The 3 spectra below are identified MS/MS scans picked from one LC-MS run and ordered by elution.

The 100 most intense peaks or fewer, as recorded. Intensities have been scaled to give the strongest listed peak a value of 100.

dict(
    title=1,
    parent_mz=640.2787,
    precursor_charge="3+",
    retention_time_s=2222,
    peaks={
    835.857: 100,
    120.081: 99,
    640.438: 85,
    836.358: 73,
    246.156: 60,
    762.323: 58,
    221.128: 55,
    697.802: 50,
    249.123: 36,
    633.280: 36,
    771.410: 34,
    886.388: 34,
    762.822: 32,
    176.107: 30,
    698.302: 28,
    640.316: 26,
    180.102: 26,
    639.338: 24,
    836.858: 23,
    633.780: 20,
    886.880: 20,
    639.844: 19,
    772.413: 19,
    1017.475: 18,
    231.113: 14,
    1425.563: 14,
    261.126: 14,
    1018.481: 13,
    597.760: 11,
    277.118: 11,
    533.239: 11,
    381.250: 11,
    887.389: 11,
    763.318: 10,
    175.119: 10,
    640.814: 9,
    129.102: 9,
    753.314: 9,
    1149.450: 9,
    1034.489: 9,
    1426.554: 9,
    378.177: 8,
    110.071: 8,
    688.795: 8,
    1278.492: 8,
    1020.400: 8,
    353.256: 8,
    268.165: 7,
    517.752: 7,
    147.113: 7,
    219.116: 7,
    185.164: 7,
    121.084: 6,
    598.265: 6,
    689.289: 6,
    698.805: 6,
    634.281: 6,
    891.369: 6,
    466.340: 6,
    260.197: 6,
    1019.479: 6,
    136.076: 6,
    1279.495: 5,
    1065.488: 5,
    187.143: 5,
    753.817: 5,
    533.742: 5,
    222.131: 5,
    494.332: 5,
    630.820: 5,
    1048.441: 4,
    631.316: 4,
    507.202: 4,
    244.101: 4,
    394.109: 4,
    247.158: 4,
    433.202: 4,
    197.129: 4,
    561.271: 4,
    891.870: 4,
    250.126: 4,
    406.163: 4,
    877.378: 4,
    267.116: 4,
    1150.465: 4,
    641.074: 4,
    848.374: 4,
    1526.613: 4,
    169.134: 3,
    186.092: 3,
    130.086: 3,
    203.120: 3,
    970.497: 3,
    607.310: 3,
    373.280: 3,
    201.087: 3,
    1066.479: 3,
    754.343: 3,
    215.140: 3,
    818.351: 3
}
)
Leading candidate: FTFEEAEAEC(cam)TSRDAR (secure)
Share of listed intensity explained: 59%; Backbone bonds with an ion: 10 of 15; From protein: Versican core protein (Vcan, Q62059)
Matched peaks:
immonium F	120.081
immonium F isotope	121.084
y1+	175.119
EA internal	201.087
a2+	221.128
a2+ isotope	222.131
b2-H2O+	231.113
y2+	246.156
y2+ isotope	247.158
b2+	249.123
b2+ isotope	250.126
FE internal	277.118
b3-H2O+	378.177
FEE internal	406.163
y7++	433.202
y9++	533.239
y9++ isotope	533.742
y10++	597.760
y10++ isotope	598.265
y11++	633.280
y11++ isotope	633.780
y11++ 2nd isotope	634.281
y12-H2O++	688.795
y12++	697.802
y12++ isotope	698.302
y12++ 2nd isotope	698.805
y13-H2O++	753.314
y13-H2O++ isotope	753.817
y13++	762.323
y13++ isotope	762.822
y13++ 2nd isotope	763.318
y14++	835.857
y14++ isotope	836.358
y14++ 2nd isotope	836.858
y7-NH3+	848.374
y15-H2O++	877.378
y15++	886.388
y9-NH3+	1048.441

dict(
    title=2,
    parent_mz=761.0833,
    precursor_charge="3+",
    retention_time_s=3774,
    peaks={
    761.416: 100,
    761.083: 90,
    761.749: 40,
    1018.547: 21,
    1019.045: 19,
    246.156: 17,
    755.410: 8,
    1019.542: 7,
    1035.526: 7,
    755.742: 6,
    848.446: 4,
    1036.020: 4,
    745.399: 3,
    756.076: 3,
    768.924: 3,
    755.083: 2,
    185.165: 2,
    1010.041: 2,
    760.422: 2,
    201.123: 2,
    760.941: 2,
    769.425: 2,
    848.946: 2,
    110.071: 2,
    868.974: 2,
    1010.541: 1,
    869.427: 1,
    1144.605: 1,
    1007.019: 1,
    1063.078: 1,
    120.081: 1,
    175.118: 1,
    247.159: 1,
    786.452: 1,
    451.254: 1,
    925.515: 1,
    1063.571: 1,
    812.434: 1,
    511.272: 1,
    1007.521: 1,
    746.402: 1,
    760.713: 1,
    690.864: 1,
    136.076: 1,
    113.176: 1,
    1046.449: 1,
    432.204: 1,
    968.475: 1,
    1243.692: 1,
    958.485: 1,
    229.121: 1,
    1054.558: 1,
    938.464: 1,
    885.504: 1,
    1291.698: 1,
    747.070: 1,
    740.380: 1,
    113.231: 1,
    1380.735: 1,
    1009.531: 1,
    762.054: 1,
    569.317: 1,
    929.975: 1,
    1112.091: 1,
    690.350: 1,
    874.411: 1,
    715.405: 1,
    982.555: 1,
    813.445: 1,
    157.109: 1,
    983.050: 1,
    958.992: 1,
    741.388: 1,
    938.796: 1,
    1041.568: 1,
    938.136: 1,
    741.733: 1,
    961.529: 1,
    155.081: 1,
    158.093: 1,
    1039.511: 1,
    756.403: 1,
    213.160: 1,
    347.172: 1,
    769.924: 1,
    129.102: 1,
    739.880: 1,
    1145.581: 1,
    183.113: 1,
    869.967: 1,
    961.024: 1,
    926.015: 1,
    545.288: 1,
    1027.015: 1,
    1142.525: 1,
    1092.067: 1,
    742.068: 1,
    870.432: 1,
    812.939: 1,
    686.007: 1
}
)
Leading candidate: RLFNVDRHVGMAVAGLLADAR (secure)
Share of listed intensity explained: 87%; Backbone bonds with an ion: 14 of 20
Matched peaks:
immonium H	110.071
immonium F	120.081
y1-H2O+	157.109
y1-NH3+	158.093
y1+	175.118
y2+	246.156
y2+ isotope	247.159
b7++	451.254
b8-NH3++	511.272
b9++	569.317
b12-NH3++	690.350
y14++	690.864
y7+	715.405
b13-NH3++	739.880
b13-NH3++ isotope	740.380
b6+	745.399
b6+ isotope	746.402
precursor-H2O+++	755.083
precursor-NH3+++	755.410
precursor-NH3+++ isotope	755.742
precursor-NH3+++ 2nd isotope	756.076
precursor+++	761.083
precursor+++ isotope	761.416
precursor+++ 2nd isotope	761.749
y15++	768.924
y15++ isotope	769.425
y15++ 2nd isotope	769.924
y8+	786.452
b15++	812.434
b15++ isotope	812.939
b15++ 2nd isotope	813.445
b16++	868.974
y9+	885.504
b17++	925.515
b17++ isotope	926.015
b18++	961.024
b18++ isotope	961.529
b19-H2O++	1009.531
b19-NH3++	1010.041
b19-NH3++ isotope	1010.541
b19++	1018.547
b19++ isotope	1019.045
b19++ 2nd isotope	1019.542
y20-NH3++	1054.558
y20++	1063.078
y20++ isotope	1063.571
y12+	1144.605
y13+	1243.692
y14+	1380.735
Likely co-fragmented peptide: VIGPGYPIRALVGDEAELPC(cam)R (3+), giving b2+ 213.160, y3+ 432.204, y4+ 545.288, y7+ 874.411, y9+ 1046.449

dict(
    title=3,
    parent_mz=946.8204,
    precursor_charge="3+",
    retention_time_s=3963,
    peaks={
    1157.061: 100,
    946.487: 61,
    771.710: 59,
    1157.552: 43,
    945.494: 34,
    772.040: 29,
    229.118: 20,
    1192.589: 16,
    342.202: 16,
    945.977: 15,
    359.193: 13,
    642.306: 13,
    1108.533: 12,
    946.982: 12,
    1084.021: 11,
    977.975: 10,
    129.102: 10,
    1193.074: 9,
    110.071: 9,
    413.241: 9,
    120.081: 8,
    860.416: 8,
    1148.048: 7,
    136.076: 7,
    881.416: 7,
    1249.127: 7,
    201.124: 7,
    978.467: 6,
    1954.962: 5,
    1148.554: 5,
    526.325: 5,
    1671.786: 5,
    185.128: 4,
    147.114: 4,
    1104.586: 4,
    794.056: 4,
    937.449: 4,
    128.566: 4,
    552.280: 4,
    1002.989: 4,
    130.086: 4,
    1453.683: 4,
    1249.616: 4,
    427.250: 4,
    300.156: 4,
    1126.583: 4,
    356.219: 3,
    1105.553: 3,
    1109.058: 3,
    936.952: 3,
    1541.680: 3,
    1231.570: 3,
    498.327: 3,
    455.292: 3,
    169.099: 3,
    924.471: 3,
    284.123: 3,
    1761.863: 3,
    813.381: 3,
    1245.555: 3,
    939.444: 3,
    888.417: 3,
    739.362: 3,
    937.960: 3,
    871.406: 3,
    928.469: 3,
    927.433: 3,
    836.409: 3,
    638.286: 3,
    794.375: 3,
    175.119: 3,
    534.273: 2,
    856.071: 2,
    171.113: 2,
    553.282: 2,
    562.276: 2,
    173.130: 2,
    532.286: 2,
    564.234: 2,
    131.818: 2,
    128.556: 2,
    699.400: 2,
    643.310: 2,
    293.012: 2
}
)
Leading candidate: VEILAPPNGSVPGDRITFDAFPGEPDK (probable)
Share of listed intensity explained: 40%; Backbone bonds with an ion: 11 of 26; From protein: Aminoacyl tRNA synthase complex-interacting multifunctional protein 1 (Aimp1, P31230)
Matched peaks:
immonium F	120.081
y1-H2O+	129.102
y1-NH3+	130.086
y1+	147.114
AP internal	169.099
LA internal	185.128
a2+	201.124
b2+	229.118
PGE internal	284.123
b3+	342.202
EIL internal	356.219
y3+	359.193
b4+	455.292
a5+	498.327
b5+	526.325
PPNGSV internal	552.280
PPNGSV internal isotope	553.282
y6+	642.306
y6+ isotope	643.310
y8+	860.416
y16++	881.416
y19++	1002.989
y21++	1108.533
y22-H2O++	1148.048
y22-H2O++ isotope	1148.554
y22++	1157.061
y23++	1192.589
y24++	1249.127
y16+	1761.863

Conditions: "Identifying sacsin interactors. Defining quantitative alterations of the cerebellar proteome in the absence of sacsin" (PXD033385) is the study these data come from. The study covers Homo sapiens and Mus musculus. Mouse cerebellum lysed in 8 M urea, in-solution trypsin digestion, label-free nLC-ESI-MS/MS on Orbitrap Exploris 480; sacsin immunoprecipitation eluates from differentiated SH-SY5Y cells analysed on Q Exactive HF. Experimental condition: strain: C57BL/6; material: cerebellum; genotype: wild type; extract: whole tissue lysate (8 M urea); method: Orbitrap Exploris 480. Proteins were cut into peptides with trypsin. MS2 fragmentation method: HCD.